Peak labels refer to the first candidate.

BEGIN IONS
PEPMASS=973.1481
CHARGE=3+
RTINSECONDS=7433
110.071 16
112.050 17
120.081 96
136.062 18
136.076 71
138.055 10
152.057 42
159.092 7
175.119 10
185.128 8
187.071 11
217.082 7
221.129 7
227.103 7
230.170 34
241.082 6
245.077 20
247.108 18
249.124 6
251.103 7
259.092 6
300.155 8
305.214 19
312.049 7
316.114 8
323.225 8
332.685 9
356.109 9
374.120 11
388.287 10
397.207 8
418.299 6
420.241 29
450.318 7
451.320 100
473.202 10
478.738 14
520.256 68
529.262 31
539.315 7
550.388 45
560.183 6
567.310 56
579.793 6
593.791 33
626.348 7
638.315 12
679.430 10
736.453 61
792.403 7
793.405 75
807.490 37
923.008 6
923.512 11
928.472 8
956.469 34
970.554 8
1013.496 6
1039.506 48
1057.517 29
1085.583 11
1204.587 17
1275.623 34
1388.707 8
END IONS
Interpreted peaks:
* 451.320 = y1 +K(+304.21)
* 550.388 = y2 +V
* 679.430 = y3 +E
* 736.453 = y4 +G
* 807.490 = y5 +A
* 970.554 = y6 +Y
* 1085.583 = y7 +D
* 420.241 = b1 +(+304.21)-D
* 567.310 = b2 +F
* 793.405 = b4 +PE
* 956.469 = b5 +Y
* 1057.517 = b6 +T
* 1204.587 = b7 +F
* 1275.623 = b8 +A
* 1388.707 = b9 +I
* 1039.506 = b6-H2O
* 539.315 = a2
* 928.472 = a5
* 185.128 = internal AI
* 187.071 = internal AD
* 217.082 = internal DE-CO
* 221.129 = internal TF-CO
* 227.103 = internal PE
* 241.082 = internal EE-H2O
* 245.077 = internal DE
* 249.124 = internal TF
* 259.092 = internal EE
* 300.155 = internal IAD
* 316.114 = internal ADE
* 356.109 = internal DEE-H2O
* 374.120 = internal DEE
* 120.081 = F immonium
* 136.076 = Y immonium
* 305.214 = tag ion
Sequence: (+304.21)-DFPEYTFAIADEEDYAGEVK(+304.21)
How sure: 0.99
Could also be: n/a
PTMs: a TMTpro tag on the N-terminus and a TMTpro tag on K20
Error: +0.8 ppm
Share of listed intensity explained: 67%
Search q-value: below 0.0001
Source protein: Protein disulfide-isomerase A4 (PDIA4, P13667)
Organism: Homo sapiens
Neutral mass: 2916.422 Da
Stretches of unproven order: P3-E4, A10-E13

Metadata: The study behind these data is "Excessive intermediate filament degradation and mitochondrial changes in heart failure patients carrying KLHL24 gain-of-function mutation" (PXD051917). Species of origin: Homo sapiens. Digestion of the proteins employed trypsin. Instrument: Orbitrap Exploris 480; fragmentation: HCD.